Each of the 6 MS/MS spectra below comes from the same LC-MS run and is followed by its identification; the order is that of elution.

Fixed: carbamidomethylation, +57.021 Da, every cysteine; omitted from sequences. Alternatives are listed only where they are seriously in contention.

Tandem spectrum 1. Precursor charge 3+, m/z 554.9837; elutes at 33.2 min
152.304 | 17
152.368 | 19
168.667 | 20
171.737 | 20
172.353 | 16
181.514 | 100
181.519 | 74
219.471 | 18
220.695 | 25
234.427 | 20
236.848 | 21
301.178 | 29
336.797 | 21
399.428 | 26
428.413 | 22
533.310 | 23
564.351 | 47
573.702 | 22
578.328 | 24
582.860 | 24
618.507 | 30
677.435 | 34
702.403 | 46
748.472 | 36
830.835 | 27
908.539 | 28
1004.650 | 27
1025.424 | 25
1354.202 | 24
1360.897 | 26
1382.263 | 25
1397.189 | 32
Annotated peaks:
564.351 y5
677.435 y6
702.403 y14^2
748.472 y7
Possible sequences:
* MKAANLSQAAIAAFKK - 90%
Source protein: UTP--glucose-1-phosphate uridylyltransferase (CHLRE_04g229700v5, A8ITF3); Organism: Chlamydomonas reinhardtii

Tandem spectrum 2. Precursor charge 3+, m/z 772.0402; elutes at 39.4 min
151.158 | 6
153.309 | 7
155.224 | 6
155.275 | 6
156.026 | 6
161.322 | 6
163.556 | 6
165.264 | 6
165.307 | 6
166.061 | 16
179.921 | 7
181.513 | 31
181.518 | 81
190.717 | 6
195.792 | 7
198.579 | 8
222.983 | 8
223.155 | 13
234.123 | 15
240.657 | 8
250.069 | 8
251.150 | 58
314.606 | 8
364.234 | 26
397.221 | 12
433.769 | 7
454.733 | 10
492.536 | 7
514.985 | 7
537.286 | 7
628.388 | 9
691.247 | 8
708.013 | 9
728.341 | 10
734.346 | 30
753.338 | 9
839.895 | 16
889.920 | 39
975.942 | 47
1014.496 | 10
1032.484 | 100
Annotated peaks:
223.155 a2
251.150 b2
364.234 b3
397.221 y6^2
454.733 y7^2
734.346 y19^3
889.920 y15^2
975.942 y17^2
1032.484 y18^2
Possible sequences:
* IHLGDTPNNLTDDDYRELGR - 90%
Source protein: Uncharacterized protein (CHLRE_02g079300v5, A8IAJ1); Organism: Chlamydomonas reinhardtii

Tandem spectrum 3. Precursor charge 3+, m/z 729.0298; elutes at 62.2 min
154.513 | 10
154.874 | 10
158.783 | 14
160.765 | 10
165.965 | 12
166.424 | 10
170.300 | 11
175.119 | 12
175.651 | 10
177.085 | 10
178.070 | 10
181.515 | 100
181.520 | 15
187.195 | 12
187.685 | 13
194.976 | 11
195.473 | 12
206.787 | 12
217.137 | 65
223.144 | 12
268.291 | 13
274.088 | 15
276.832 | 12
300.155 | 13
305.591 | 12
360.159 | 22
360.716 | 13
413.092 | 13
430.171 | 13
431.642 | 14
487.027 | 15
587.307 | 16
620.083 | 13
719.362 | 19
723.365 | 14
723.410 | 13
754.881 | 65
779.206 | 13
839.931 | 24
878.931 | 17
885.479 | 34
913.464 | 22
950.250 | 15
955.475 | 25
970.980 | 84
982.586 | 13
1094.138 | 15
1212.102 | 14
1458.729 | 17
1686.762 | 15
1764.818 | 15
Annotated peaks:
175.119 y1
217.137 a2
360.159 b3
587.307 y10^2
719.362 y12^2
754.881 y13^2
839.931 y15^2
885.479 y8
913.464 y16^2
970.980 y17^2
Possible sequences:
* MIDFGLATYCKPGQLLSDR - 90%
Source protein: Uncharacterized protein (CHLRE_06g265550v5, A0A2K3DMY0); Organism: Chlamydomonas reinhardtii

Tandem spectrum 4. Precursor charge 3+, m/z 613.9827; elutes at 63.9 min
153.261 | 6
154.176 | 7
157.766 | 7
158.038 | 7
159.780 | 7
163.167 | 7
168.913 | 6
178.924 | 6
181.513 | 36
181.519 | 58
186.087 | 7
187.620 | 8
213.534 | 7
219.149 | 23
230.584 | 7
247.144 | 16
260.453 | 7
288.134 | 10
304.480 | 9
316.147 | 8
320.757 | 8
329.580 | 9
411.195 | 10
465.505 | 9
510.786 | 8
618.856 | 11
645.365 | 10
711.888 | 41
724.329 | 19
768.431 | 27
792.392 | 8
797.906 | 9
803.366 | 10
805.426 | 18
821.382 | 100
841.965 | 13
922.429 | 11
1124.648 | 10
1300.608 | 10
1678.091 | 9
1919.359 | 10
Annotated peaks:
219.149 a2
247.144 b2
411.195 y7^2
724.329 y6
803.366 y7-18
805.426 b7
821.382 y7
922.429 y8
Possible sequences:
* VFQGLLM[Oxidation]ITPTTCQSK - 90%
Source protein: AAA+ ATPase domain-containing protein (CHLRE_14g627576v5, A0A2K3CYE9); Organism: Chlamydomonas reinhardtii

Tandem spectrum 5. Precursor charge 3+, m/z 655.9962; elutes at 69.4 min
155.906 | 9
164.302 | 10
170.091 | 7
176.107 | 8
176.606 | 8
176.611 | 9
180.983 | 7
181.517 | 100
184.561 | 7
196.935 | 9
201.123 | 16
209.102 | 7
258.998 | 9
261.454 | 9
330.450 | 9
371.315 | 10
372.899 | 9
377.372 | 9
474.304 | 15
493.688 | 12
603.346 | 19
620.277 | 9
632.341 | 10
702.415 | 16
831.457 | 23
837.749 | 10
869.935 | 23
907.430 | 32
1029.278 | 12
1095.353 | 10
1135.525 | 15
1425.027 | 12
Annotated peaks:
201.123 a2
474.304 y4
603.346 y5
702.415 y6
831.457 y7
907.430 b7
1135.525 b9
Possible sequences:
* DIYRFPDPMEVEIVSR - 90%
Source protein: PAS domain-containing protein (CHLRE_17g708000v5, A0A2K3CPE2); Organism: Chlamydomonas reinhardtii

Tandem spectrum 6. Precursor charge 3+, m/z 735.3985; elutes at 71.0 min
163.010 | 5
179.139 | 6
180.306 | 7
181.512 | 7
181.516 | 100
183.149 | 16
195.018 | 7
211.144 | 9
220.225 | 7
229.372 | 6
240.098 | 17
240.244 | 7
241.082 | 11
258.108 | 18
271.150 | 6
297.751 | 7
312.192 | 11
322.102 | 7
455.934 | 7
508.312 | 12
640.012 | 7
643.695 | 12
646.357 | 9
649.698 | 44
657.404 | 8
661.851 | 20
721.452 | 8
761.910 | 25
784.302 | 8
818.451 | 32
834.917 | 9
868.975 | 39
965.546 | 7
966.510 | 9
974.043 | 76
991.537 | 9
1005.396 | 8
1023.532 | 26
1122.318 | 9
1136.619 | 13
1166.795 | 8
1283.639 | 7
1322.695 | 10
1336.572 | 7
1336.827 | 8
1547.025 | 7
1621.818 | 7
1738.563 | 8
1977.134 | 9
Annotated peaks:
183.149 internal-PL-28
211.144 internal-PL
240.098 b2-18
241.082 b2-17
258.108 b2
312.192 internal-PLT
649.698 y19^3
657.404 y7
661.851 y13^2
761.910 y15^2
818.451 y16^2
868.975 y17^2
966.510 y10
974.043 y19^2
1023.532 y11
1136.619 y12
1322.695 y13
Possible sequences:
* EQPLTLTVWLGHGDALVAAGR - 90%
Source protein: AAA+ ATPase domain-containing protein (CHLRE_17g747247v5, A0A2K3CS49); Organism: Chlamydomonas reinhardtii

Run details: Origin (species): Chlamydomonas reinhardtii. Deciliated cilia cross-linked in situ with 1 mM DSSO, acetone precipitated, reduced, alkylated, digested with trypsin/LysC, C18 desalted, fractionated by Superdex 30 size exclusion chromatography; Orbitrap Eclipse LC-MS with FAIMS at several compensation voltages. The sample: strain: CC-4422 (dhc1b-3, mt+); genotype: dhc1b-3 temperature-sensitive dynein-2 heavy chain mutant; material: cilia; treatment: 34 °C for 10 hours, in situ DSSO cross-linking; medium: Tris-acetate-phosphate (TAP); extract: DSSO cross-linked peptides, size exclusion chromatography fraction; fraction: SEC C4. Digestion of the proteins employed trypsin. What were the spectra measured on? Orbitrap Eclipse.